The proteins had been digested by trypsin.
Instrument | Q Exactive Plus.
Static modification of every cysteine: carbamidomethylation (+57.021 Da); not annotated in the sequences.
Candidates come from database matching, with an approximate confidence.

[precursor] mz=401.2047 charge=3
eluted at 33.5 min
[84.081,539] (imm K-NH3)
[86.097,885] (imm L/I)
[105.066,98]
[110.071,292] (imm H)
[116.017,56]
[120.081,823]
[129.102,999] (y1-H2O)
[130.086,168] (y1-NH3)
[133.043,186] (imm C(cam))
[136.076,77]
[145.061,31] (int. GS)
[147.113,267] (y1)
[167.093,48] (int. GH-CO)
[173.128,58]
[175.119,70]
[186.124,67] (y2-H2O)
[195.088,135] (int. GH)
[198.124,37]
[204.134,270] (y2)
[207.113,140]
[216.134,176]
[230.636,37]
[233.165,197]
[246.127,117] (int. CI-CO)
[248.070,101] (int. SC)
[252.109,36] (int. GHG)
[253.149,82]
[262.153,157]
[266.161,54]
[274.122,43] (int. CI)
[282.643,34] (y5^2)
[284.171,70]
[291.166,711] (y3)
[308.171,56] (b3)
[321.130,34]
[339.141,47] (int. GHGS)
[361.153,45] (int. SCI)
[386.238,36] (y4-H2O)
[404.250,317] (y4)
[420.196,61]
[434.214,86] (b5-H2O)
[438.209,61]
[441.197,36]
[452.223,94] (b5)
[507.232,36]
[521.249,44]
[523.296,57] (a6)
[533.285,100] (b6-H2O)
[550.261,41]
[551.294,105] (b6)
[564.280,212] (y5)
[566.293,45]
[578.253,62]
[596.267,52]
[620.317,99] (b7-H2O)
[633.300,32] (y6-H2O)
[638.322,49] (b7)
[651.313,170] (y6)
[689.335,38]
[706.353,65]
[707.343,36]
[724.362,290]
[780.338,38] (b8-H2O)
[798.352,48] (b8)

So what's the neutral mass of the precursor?
By the relation M = (m/z − 1.00728) × 3, M is 1200.592 Da.

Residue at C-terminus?
That is lysine (K).

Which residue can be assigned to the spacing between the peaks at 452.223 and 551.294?
Observed difference: 99.071. Matching residue: valine (V). Residue mass: 99.068.

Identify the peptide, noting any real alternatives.
#1 IGHGSVSCISGK, near certain, 99%